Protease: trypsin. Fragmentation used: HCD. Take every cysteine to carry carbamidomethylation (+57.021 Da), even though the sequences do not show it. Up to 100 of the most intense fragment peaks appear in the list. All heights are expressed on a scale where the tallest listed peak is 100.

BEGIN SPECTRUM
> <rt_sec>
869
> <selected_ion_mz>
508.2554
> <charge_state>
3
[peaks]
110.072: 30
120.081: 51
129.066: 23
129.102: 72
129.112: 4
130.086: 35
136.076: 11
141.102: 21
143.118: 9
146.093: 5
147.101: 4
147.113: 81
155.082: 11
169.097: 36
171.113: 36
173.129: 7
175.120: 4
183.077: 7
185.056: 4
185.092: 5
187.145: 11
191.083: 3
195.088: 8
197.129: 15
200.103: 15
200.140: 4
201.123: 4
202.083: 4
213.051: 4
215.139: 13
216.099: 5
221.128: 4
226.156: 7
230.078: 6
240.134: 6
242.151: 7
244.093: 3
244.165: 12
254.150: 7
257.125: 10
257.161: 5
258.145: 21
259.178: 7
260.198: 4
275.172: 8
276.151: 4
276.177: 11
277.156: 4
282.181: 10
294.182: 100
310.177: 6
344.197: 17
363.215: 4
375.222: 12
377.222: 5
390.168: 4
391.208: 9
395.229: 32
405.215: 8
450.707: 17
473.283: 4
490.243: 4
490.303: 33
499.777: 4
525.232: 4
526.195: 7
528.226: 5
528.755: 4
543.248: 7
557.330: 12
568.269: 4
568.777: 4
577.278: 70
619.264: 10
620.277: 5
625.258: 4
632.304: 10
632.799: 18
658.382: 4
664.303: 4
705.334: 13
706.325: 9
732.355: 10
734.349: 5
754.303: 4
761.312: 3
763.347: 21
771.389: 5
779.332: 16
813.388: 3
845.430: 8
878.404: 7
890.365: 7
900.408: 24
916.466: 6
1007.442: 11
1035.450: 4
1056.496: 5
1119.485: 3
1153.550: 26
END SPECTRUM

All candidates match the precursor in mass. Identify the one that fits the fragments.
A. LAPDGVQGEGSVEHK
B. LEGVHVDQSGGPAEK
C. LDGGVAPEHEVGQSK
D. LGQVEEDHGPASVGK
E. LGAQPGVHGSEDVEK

E, that is, LGAQPGVHGSEDVEK.

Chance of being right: 99%
Annotation: y1 147.113; y1-H2O 129.102; y11^2 577.278; b2 171.113; y1-NH3 130.086; immonium H 110.072; y11 1153.550; y8 900.408; y2-H2O 258.145; y7 763.347; y12-NH3^2 632.799; y8^2 450.707; y14^2 705.334; y3 375.222; y12-H2O^2 632.304; GAQ internal 257.125; y6 706.325; a2 143.118; PGVH internal 391.208; b3 242.151; PGV internal 254.150; y10 1056.496; y11-H2O^2 568.269; y10^2 528.755